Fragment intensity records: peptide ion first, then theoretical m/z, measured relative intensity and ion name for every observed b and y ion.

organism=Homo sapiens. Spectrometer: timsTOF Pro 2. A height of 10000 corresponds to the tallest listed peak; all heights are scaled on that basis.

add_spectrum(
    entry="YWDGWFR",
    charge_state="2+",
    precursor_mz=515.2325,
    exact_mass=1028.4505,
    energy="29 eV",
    peak_list={680.315: (10000, "y5"), 508.267: (8931, "y3"), 465.177: (7642, "b3"), 565.288: (7192, "y4"), 350.150: (6743, "b2"), 866.394: (6011, "y6")}
)

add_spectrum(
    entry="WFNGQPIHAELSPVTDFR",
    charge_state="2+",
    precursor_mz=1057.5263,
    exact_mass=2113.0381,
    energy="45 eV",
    peak_list={437.214: (10000, "y3"), 633.278: (7358, "b5"), 1051.511: (7358, "b9"), 1063.542: (6499, "y9"), 843.415: (6431, "b7"), 821.415: (5571, "y7"), 1271.638: (4929, "y11"), 980.474: (2571, "b8"), 1134.579: (2357, "y10"), 730.331: (786, "b6"), 1576.791: (643, "b14")}
)

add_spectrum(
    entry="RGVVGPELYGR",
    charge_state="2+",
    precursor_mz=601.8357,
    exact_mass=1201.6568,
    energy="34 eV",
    peak_list={695.383: (10000, "b7"), 791.405: (8120, "y7"), 1046.563: (8032, "y10"), 469.288: (7690, "b5"), 808.468: (6152, "b8")}
)

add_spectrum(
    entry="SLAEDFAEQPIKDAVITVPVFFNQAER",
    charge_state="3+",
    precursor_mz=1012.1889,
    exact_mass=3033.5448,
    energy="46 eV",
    peak_list={758.370: (10000, "b14 2+"), 554.283: (6821, "y9 2+"), 914.970: (6475, "b17 2+"), 1107.558: (5952, "y9"), 1614.801: (3064, "b15"), 863.378: (2544, "b8")}
)

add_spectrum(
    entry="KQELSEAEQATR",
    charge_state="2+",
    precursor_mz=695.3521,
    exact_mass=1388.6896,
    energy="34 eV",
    peak_list={804.385: (10000, "y7"), 586.320: (9287, "b5"), 1133.543: (7383, "y10"), 786.399: (6489, "b7"), 1261.602: (6431, "y11"), 715.362: (6191, "b6"), 499.287: (6069, "b4"), 891.417: (5000, "y8"), 1114.537: (4404, "b10"), 1004.501: (4346, "y9"), 475.262: (3394, "y4"), 675.342: (3035, "y6")}
)

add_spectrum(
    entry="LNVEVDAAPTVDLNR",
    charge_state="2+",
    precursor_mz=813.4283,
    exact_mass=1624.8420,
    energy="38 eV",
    peak_list={814.442: (10000, "y7"), 1071.543: (4773, "y10"), 327.203: (3279, "b3"), 812.415: (3240, "b8"), 670.341: (3064, "b6"), 885.479: (3037, "y8"), 555.314: (2759, "b5"), 741.378: (2405, "b7"), 456.245: (2322, "b4"), 956.516: (1774, "y9"), 1170.611: (1403, "y11"), 517.273: (1318, "y4"), 1299.654: (1300, "y12"), 616.341: (1226, "y5"), 717.389: (1151, "y6"), 402.246: (1049, "y3"), 1337.695: (1031, "b13"), 909.468: (938, "b9"), 1010.515: (938, "b10"), 228.134: (928, "b2"), 1398.722: (845, "y13"), 1109.584: (826, "b11"), 1224.611: (706, "b12"), 1512.765: (622, "y14"), 289.162: (557, "y2")}
)